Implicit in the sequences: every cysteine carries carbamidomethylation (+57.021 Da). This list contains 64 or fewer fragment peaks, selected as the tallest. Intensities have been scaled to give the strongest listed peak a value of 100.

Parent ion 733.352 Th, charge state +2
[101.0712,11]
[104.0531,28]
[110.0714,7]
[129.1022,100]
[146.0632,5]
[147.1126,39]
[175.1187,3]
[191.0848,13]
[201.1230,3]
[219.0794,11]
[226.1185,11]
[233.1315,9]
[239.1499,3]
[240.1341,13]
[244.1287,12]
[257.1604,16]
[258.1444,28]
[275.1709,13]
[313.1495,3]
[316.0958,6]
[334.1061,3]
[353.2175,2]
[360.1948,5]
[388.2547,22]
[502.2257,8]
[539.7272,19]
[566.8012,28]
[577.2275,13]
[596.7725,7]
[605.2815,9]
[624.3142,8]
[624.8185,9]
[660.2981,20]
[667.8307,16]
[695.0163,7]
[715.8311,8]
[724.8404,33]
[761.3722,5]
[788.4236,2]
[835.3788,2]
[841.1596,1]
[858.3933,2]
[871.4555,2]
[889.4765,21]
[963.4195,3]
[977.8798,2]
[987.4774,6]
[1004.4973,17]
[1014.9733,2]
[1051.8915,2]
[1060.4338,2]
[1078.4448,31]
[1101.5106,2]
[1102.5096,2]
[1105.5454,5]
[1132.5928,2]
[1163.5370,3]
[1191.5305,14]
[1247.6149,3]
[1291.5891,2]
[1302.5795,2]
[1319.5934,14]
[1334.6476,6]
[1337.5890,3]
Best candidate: MSDKDTREDIQK
How sure: 99%
Elemental formula: C58H100N18O24S; Bond coverage: 10 of 11; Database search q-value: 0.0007; Observed mass: 1464.689 Da; Residues whose order the peaks leave open: R7-E8
Identified fragments:
- y1, 147.1126
- y2, 275.1709
- y3, 388.2547
- y6, 788.4236
- y7, 889.4765
- y8, 1004.4973
- y9, 1132.5928
- y9^2+, 566.8012
- y10, 1247.6149
- y10^2+, 624.3142
- y11, 1334.6476
- y11^2+, 667.8307
- b2, 219.0794
- b3, 334.1061
- b5, 577.2275
- b8, 963.4195
- b9, 1078.4448
- b9^2+, 539.7272
- b10, 1191.5305
- b11, 1319.5934
- b11^2+, 660.2981
- y1-H2O, 129.1022
- y2-H2O, 257.1604
- y2-NH3, 258.1444
- y7-H2O, 871.4555
- y8-NH3, 987.4774
- b3-H2O, 316.0958
- b9-H2O, 1060.4338
- a2, 191.0848
- a10, 1163.5370
- a11, 1291.5891
- p-NH3^2+, 724.8404
- int(DK), 244.1287
- int(DTRE), 502.2257
- immonium Q, 101.0712
- immonium M, 104.0531
- y10^2+ isotope, 624.8185

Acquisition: Enzyme: trypsin. Data were collected on Q Exactive HF.